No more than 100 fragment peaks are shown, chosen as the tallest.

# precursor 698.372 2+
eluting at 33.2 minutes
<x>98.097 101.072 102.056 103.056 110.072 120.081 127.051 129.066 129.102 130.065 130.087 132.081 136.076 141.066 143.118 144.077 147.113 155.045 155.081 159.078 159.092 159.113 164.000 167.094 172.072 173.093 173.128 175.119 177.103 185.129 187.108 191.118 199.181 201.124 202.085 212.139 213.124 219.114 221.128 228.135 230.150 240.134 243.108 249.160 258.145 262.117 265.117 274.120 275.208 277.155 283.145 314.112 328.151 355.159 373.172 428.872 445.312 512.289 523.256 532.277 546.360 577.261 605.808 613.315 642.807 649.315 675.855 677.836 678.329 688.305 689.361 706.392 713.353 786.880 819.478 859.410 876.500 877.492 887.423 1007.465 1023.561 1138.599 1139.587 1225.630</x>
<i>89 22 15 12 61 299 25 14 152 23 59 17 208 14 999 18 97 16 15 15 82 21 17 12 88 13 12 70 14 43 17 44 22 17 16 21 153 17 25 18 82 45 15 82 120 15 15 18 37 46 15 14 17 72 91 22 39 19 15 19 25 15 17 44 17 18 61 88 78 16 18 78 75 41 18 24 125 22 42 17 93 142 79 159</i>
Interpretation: [Carbamidomethyl]-LSDFGLC[Carbamidomethyl]TGLKK
How sure: 0.80
Other possibilities: something else 0.20
Fragment assignments:
immonium F: 120.08
y1-H2O: 129.10
y1-NH3: 130.09
int(TG-H2O): 141.07
a1: 143.12
y1: 147.11
int(TG): 159.08
a2: 230.15
b2-H2O: 240.13
b2: 258.15
int(LC[Carbamidomethyl]): 274.12
y2: 275.21
b3-H2O: 355.16
b3: 373.17
y4: 445.31
y9 2+: 512.29
y5: 546.36
b5: 577.26
y11 2+: 613.32
p-H2O 2+: 689.36
y6: 706.39
y7: 819.48
y8: 876.50
y9: 1023.56
y10: 1138.60
y11: 1225.63

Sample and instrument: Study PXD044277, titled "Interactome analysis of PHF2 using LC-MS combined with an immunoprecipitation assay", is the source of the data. The sample derives from Homo sapiens. Sample details: strain: HepG2; material: cells; genotype: overexpression of Flag/SBP-tagged PHF2; extract: anti-Flag affinity pull-down; treatment: bait: Flag/SBP-PHF2. Peptides were produced with trypsin as the protease. Instrument: Q Exactive, HCD.